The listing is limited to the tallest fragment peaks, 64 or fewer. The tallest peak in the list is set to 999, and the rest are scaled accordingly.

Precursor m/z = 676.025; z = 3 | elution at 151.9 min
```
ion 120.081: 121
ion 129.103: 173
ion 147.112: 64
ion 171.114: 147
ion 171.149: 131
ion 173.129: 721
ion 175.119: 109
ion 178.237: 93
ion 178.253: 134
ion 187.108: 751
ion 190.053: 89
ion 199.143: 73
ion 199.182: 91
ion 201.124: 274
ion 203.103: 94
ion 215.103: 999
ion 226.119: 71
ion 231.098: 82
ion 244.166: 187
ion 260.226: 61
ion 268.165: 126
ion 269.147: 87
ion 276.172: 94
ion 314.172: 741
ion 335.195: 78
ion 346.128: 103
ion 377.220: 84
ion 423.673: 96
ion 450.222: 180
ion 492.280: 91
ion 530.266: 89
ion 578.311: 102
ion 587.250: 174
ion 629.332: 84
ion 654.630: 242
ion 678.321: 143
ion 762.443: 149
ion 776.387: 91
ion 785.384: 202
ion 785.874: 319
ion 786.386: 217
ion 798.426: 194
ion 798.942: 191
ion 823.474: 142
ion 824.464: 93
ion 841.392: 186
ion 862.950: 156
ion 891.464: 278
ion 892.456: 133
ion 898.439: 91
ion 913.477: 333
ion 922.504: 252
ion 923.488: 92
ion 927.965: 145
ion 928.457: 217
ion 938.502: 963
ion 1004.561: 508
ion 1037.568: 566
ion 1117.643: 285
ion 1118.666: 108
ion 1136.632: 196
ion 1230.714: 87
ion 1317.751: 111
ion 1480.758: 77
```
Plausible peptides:
1) SLTEDYSLILEALKDSTK (0.99)
Mods: none
Chemical formula: C89H148N20O33
Monoisotopic mass: 2025.0518 Da
Intensity explained: 33%
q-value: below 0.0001
Taxon: Caenorhabditis elegans
Order not fixed by the main ion series: S1-L2, D5-Y6, A12-L13, S16-T17
Fragment ions: 314.172 is int. LEA, 173.129 is a_2, 1004.561 is y_9, 913.477 is y_16++, 1117.643 is y_10, 891.464 is y_8, 201.124 is b_2, 798.426 is y_14++, 450.222 is y_4, 129.103 is y_1-H2O, 862.950 is y_15++, 762.443 is y_7, 1317.751 is y_12, 578.311 is y_5, 1230.714 is y_11, 335.195 is y_3, 147.112 is y_1

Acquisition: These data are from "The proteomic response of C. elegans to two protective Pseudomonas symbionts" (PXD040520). Organism(s): Caenorhabditis elegans. Sample details: material: whole body; genotype: wild type; treatment: Escherichia coli OP50 (control); time: 12 h post L4 (young adult); medium: peptone-free medium plates. Cleaved with trypsin. Instrument = Orbitrap Fusion Lumos; fragmentation = HCD.